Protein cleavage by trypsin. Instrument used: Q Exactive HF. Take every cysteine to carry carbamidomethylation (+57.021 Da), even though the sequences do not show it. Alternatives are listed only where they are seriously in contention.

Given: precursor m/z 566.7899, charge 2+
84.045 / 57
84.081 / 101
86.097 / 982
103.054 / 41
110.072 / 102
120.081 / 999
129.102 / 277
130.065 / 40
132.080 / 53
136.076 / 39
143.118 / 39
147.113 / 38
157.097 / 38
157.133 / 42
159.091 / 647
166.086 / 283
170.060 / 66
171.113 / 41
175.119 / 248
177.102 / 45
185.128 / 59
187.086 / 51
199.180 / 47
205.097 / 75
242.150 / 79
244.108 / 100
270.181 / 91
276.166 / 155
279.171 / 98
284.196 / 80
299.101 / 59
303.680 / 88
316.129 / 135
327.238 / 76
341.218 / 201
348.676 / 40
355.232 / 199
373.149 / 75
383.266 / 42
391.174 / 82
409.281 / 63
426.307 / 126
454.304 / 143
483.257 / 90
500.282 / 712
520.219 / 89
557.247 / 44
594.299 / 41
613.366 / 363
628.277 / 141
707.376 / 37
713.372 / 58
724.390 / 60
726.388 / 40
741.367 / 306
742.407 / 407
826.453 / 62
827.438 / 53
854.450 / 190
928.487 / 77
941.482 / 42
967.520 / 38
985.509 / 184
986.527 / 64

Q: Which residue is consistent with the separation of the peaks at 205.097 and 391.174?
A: The residue matching the gap of 186.077 is tryptophan (W), residue mass 186.079.

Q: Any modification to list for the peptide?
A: No, none to report.

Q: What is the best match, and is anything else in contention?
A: {"FGWEIPLDR": "fairly confident"}

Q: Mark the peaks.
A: 84.045 is immonium E-18, 86.097 is immonium L/I, 120.081 is immonium F, 159.091 is immonium W, 175.119 is y1, 177.102 is a2, 187.086 is b2-18, 205.097 is b2, 244.108 is int GW, 316.129 is int WE, 373.149 is int GWE, 391.174 is b3, 483.257 is y4-17, 500.282 is y4, 520.219 is b4, 613.366 is y5, 742.407 is y6, 928.487 is y7, 985.509 is y8